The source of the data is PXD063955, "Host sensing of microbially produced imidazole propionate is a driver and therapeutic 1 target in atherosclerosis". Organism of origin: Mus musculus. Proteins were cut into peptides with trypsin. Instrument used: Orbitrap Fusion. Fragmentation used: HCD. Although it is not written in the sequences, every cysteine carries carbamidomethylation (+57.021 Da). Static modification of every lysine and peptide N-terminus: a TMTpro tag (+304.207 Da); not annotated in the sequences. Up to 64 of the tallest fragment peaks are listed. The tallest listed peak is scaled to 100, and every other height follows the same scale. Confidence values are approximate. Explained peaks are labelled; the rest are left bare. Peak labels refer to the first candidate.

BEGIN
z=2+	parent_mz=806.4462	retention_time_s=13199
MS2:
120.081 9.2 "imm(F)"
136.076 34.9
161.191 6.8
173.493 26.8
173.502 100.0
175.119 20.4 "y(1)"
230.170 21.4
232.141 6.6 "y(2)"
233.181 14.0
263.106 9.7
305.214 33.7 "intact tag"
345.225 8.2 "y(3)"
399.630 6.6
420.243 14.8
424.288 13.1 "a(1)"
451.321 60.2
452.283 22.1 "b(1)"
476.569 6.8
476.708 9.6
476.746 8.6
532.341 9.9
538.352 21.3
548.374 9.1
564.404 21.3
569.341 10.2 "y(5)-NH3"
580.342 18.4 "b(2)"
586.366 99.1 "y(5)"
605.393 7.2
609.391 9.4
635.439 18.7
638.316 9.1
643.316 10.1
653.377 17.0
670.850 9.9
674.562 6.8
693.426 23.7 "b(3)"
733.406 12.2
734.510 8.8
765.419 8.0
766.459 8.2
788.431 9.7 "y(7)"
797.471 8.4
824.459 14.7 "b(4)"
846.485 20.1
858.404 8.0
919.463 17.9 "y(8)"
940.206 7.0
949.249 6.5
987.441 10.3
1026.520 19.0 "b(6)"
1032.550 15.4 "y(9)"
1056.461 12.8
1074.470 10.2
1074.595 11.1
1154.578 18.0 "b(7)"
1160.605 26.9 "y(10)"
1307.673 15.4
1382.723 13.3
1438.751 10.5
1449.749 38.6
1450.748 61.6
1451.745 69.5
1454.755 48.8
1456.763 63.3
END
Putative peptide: FQIMSDQIIGR (99%)
Mods: only the fixed ones; Chemical formula: C65[13C]7H119N17[15N]2O20S; Precursor mass error: +0.2 ppm; Matched intensity: 30%; Bond coverage: 9 of 10; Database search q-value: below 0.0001; Protein's organism: Mus musculus; Precursor neutral mass: 1610.878 Da; Order not shown by the fragments: S5-D6